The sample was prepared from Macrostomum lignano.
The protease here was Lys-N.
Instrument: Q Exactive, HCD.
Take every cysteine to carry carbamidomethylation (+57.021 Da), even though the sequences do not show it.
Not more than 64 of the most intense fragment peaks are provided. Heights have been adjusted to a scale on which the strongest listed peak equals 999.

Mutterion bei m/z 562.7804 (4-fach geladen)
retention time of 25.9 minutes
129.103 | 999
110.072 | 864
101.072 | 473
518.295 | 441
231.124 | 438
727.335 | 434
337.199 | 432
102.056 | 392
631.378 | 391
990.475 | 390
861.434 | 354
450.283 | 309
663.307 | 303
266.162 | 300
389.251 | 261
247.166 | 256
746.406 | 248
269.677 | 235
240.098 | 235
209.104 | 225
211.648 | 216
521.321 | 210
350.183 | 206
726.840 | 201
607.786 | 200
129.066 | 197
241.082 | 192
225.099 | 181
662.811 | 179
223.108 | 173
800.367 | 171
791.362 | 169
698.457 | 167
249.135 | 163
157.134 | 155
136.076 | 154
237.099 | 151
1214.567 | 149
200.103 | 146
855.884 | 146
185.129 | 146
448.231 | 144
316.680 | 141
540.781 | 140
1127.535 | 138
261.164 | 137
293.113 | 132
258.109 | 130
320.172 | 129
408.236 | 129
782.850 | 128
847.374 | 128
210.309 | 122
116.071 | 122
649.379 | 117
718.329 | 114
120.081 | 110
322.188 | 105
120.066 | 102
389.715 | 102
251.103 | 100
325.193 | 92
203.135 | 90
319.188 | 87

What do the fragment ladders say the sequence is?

The precursor ion (m/z 562.7804, charge 4+) has a neutral mass of 2247.092 Da.

y series (read from the C-terminus; start 19.018, water plus a proton):
y1 120.066: +101.048 = T
y3 389.251: +269.185 = a mass that would fit L/I + R
y4 518.295: +129.044 = E
y5 631.378: +113.083 = L/I
y6 746.406: +115.028 = D
y7 861.434: +115.028 = D
y8 990.475: +129.041 = E
y9 1127.535: +137.060 = H
y10 1214.567: +87.032 = S
Beyond the last y ion, up to the whole peptide (MH+): 1033.53 = a gap, left open

From the N-terminus, the b series, with one proton (1.007) as its origin:
b2 266.162: +265.155 = a mass that would fit H + K
b3 337.199: +71.037 = A
b4 450.283: +113.084 = L/I
b5 521.321: +71.038 = A
b6 649.379: +128.058 = Q

Given the precursor mass, the b ion at 649.379 and the y ion at 1214.567 break bonds that are 385.16 apart: a gap, left open

The steps fix [gap 265.155]ALAQ[gap 385.16]SHEDDLE[gap 269.185]T, where a mass stands for residues that they leave open. Any L could be I.

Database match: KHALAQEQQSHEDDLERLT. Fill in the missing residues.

265.155 Da is KH, whose residues add up to 265.154.
385.16 Da is EQQ, whose residues add up to 385.160.
269.185 Da is RL, whose residues add up to 269.185.
Peptide mass: 2247.088 Da (calculated).

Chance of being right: 0.99
Fragment assignments: y1 = 120.066, y3 = 389.251, y4 = 518.295, y5 = 631.378, y6 = 746.406, y7 = 861.434, y8 = 990.475, y9 = 1127.535, y10 = 1214.567, y10^2 = 607.786, y13^2 = 800.367, b2 = 266.162, b3 = 337.199, b4 = 450.283, b5 = 521.321, b5^2 = 261.164, b6 = 649.379, b6^2 = 325.193, b7^2 = 389.715, y1-H2O = 102.056, y11-H2O^2 = 662.811, y11-NH3^2 = 663.307, y12-H2O^2 = 726.840, y12-NH3^2 = 727.335, y13-H2O^2 = 791.362, y14-NH3^2 = 855.884, b2-NH3 = 249.135, b3-H2O = 319.188, b3-NH3 = 320.172, b6-NH3^2 = 316.680, internal-AL-CO = 157.134, internal-AL = 185.129, internal-AQ = 200.103, internal-HA = 209.104, internal-SH = 225.099, internal-QE-H2O = 240.098, internal-QE = 258.109, internal-HAL = 322.188, imm. Q = 101.072, imm. H = 110.072